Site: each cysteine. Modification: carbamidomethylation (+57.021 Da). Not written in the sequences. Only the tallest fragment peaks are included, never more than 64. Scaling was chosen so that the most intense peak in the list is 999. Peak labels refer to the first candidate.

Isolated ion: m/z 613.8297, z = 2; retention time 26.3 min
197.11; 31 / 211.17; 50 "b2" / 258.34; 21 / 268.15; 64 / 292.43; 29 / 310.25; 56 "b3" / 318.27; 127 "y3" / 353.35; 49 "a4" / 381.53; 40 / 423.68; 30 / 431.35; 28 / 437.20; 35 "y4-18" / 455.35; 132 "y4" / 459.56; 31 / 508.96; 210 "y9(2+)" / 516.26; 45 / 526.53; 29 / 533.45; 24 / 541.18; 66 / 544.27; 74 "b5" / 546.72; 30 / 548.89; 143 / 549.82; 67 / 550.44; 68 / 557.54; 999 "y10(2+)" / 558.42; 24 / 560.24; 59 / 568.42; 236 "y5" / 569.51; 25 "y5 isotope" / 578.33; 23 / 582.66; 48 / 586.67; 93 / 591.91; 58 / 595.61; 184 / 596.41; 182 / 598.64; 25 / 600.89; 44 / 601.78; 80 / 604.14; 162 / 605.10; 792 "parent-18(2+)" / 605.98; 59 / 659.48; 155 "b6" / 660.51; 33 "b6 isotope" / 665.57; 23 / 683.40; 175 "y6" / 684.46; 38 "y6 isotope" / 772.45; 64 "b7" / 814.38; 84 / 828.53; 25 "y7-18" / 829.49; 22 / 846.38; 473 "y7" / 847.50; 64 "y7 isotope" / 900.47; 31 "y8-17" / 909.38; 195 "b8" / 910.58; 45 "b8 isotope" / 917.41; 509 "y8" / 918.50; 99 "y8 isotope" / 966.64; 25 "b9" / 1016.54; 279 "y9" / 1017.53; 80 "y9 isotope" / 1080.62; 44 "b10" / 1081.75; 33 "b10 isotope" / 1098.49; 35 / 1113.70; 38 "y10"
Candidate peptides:
1. LPVAYDIHGNK 99%
PTMs: none
Formula: C56H87N15O16
Matched intensity: 73%
Cleavages seen: 10 of 10

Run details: The sample is from Verticillium longisporum. Digest: trypsin. Measured on LTQ Orbitrap Velos (CID). Fragment m/z values are accurate only to about 0.5.